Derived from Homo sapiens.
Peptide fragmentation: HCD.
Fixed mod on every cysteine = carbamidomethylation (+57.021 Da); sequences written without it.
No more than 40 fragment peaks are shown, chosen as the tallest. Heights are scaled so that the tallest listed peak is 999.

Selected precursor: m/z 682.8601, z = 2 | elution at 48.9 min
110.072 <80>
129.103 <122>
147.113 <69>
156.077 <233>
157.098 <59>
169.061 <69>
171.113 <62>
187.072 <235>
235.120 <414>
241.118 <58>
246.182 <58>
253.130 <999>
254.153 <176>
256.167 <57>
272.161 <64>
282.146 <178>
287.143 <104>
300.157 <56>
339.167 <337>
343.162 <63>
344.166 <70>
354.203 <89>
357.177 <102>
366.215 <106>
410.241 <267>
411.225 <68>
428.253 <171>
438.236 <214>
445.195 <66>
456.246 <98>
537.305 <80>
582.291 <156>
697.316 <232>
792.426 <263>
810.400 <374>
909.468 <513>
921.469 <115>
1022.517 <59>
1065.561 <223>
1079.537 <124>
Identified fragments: 110.07 immonium H, 129.10 internal-GV-CO, 156.08 y1, 157.10 internal-GV, 169.06 b2-H2O, 171.11 internal-GI, 187.07 b2, 235.12 y2-H2O, 253.13 y2, 256.17 internal-GVV, 272.16 a3, 282.15 b3-H2O, 300.16 b3, 339.17 b4-H2O, 357.18 b4, 366.22 y3, 428.25 a5, 438.24 b5-H2O, 445.20 internal-LDSE, 456.25 b5, 537.31 b6-H2O, 582.29 y5, 697.32 y6, 810.40 y7, 909.47 y8, 1065.56 y10
Candidate: EGIGVVLDSELPH [0.99]
PTMs: none
Monoisotopic mass: 1363.6983 Da
Intensity explained: 77%
Backbone bonds with an ion: 10 of 12
Protein match: Kinesin-like protein KIF16B (KIF16B, Q96L93)
Location: 443-455
Organism: Homo sapiens
Precursor neutral mass: 1363.706 Da